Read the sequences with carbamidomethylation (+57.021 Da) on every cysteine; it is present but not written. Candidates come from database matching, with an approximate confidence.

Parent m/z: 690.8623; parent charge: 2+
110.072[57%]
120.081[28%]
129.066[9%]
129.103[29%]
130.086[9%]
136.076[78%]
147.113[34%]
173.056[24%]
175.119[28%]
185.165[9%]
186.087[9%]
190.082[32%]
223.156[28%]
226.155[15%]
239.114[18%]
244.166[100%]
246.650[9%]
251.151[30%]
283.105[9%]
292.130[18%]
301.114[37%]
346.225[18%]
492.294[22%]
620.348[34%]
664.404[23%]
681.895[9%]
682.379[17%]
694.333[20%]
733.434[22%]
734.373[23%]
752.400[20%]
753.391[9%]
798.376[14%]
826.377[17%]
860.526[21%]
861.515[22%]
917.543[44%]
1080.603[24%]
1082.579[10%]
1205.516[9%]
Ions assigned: 136.076: immonium Y; 917.543: y8; 301.114: b3; 147.113: y1; 129.103: y1-H2O; 173.056: b2; 1080.603: y9; 664.404: y5; 860.526: y7; 130.086: y1-NH3; 283.105: b3-H2O
Top hit: DGQYGPVYQLLK
Assignment confidence: almost certain
Competing matches: none close
Modifications: none | Elemental formula: C64H97N15O19 | Theoretical neutral mass: 1379.7085 Da | Precursor error: +1.1 ppm | Matched intensity: 34% | Cleavages seen: 6 of 11 | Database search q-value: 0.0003 | From protein: Eukaryotic translation initiation factor 3 subunit M (LOC101255548, A0A3Q7F9C8) | Species: Solanum lycopersicum | Stretches of unproven order: D1-G2, P6-V7, Y8-L11

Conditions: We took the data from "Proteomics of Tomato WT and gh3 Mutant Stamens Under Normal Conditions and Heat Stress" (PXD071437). The material is from Solanum lycopersicum. Recorded for this sample: strain: Micro-Tom; material: stamens from 10 mm floral buds. The proteins had been digested by trypsin. Note that the instrument was Q Exactive.